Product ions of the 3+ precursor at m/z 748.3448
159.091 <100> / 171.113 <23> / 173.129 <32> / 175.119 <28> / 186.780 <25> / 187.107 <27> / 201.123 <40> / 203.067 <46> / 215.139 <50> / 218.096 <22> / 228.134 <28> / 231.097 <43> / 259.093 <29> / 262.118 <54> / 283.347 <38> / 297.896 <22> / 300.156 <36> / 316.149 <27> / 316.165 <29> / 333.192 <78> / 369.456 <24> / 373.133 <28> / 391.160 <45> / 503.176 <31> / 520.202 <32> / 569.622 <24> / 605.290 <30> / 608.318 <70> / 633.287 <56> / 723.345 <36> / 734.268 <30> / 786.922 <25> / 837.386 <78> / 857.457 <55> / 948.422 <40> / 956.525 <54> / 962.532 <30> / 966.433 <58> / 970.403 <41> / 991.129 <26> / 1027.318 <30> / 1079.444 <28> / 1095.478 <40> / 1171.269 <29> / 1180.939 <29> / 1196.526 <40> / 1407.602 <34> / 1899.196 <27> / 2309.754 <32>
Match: FNEELLSDVTEENDAGFWK (confidence 99%)
Modified residues: none | Backbone bonds with an ion: 12 of 18 | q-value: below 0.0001 | Protein: UDP-glucose ceramide glucosyltransferase-like 1 (uggt1, A0A8C4EMN8) | Residues: 1211-1229 | Species: Dicentrarchus labrax | Neutral mass: 2242.013 Da
Fragment matches:
ion	m/z
immonium W	159.091
LS-CO internal	173.129
LS internal	201.123
SD internal	203.067
TE internal	231.097
EE internal	259.093
b2	262.118
LSD internal	316.149
y2-NH3	316.165
y2	333.192
NEE internal	373.133
b3	391.160
b4-NH3	503.176
b4	520.202
a5	605.290
y5	608.318
b5	633.287
y6	723.345
y7	837.386
b8	948.422
y8	966.433
y9	1095.478
y10	1196.526

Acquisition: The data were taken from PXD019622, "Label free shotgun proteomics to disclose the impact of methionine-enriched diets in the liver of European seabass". Taxon: Dicentrarchus labrax. Sample conditions: material: liver; time: 85 days of feeding. Digestion enzyme: trypsin. Mass spectrometer used: Q Exactive.